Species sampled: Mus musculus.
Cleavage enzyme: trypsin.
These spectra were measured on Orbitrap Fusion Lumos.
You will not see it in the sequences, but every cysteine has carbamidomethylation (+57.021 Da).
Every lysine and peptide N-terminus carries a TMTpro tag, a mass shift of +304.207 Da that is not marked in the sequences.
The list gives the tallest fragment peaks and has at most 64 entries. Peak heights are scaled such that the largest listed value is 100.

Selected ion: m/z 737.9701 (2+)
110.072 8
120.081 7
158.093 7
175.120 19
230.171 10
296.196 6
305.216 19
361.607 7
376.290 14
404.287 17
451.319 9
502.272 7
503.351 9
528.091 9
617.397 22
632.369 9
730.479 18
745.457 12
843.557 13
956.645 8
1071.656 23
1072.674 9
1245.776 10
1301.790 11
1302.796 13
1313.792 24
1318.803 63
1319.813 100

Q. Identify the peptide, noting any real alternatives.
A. VVNLLLSLSGR
Est. probability: 99%

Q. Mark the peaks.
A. 158.09 y1-NH3, 175.12 y1, 305.22 tag ion, 376.29 a1, 404.29 b1, 502.27 y5-NH3, 503.35 b2, 617.40 b3, 632.37 y6, 730.48 b4, 745.46 y7, 843.56 b5, 956.65 b6, 1071.66 y10

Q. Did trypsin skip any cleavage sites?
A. Zero.

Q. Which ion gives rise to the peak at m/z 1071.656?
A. Peak at m/z 1071.656, assigned y10: the last 10 residues (VNLLLSLSGR), charge 1+.